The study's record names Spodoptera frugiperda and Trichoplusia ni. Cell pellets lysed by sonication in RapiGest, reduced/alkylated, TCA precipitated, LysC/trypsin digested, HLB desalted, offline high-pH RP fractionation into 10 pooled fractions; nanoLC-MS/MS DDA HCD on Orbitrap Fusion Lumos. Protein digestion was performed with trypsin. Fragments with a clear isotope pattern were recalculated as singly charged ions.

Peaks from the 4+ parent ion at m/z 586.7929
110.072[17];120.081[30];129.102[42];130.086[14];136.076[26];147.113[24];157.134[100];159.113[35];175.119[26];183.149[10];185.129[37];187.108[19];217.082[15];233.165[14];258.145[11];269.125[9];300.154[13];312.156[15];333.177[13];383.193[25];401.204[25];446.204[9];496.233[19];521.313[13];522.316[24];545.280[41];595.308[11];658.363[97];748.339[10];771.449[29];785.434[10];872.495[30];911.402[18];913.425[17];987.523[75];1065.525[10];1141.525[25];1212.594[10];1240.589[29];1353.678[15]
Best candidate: APLNEHNHPMVLPNGQVYGEK [strong, 90%]
Molecular formula: C103H158N30O31S | Monoisotopic mass: 2343.1430 Da | Error: -0.2 ppm | Share of listed intensity explained: 26% | Bond coverage: 7 of 20 | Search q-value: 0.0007 | Protein: E3 ubiquitin-protein transferase MAEA (LOC118270338, A0A2H1W8V7) | Protein's organism: Spodoptera frugiperda | Neutral mass: 2343.142 Da | Order taken from the database: A1-H8, P9-M10, P13-Q16, V17-Y18, G19-E20
Labelled peaks:
110.072[17] = imm. H;120.081[30] = ?;129.102[42] = y1-H2O;130.086[14] = y1-NH3;136.076[26] = imm. Y;147.113[24] = y1;157.134[100] = ?;159.113[35] = ?;175.119[26] = ?;183.149[10] = ?;185.129[37] = ?;187.108[19] = ?;217.082[15] = ?;233.165[14] = ?;258.145[11] = y2-H2O;269.125[9] = internal PNG;300.154[13] = ?;312.156[15] = ?;333.177[13] = y3;383.193[25] = ?;401.204[25] = ?;446.204[9] = ?;496.233[19] = ?;521.313[13] = ?;522.316[24] = ?;545.280[41] = ?;595.308[11] = y5;658.363[97] = ?;748.339[10] = ?;771.449[29] = ?;785.434[10] = ?;872.495[30] = ?;911.402[18] = ?;913.425[17] = b8;987.523[75] = ?;1065.525[10] = ?;1141.525[25] = b10;1212.594[10] = a11;1240.589[29] = b11;1353.678[15] = b12